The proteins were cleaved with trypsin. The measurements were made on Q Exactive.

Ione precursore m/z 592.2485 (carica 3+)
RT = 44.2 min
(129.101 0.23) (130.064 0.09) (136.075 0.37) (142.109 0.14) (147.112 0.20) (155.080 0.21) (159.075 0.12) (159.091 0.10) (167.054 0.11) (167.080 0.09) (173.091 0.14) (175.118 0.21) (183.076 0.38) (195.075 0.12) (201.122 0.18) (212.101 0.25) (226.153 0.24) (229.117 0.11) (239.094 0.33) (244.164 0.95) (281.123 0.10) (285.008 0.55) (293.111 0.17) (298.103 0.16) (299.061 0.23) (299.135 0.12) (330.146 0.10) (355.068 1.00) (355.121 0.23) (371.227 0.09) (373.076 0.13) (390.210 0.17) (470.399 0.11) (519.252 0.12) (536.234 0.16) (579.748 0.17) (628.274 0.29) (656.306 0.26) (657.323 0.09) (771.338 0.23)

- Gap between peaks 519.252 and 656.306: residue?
  The spacing comes out at 137.054. That corresponds to histidine (H), residue mass 137.059.

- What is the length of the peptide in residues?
  Its length is 15 residues.

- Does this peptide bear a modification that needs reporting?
  No, nothing to report.

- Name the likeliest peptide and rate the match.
  EADGFPSNWDHESQR (99%)

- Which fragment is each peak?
  m/z 183.076: b2-H2O
m/z 628.274: y10++
m/z 656.306: y5
m/z 355.121: b4-H2O
m/z 771.338: y6
m/z 175.118: y1
m/z 579.748: y9++
m/z 390.210: y3
m/z 536.234: y8++
m/z 298.103: b3-H2O
m/z 173.091: a2
m/z 519.252: y4
m/z 299.135: internal-PSN
m/z 281.123: internal-PSN-H2O
m/z 159.091: imm. W

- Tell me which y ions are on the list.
  y1, y3, y4, y5, y6, y8, y9 and y10.

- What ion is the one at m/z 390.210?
  The peak at m/z 390.210 belongs to y3, i.e. the last 3 residues (SQR), charge 1+.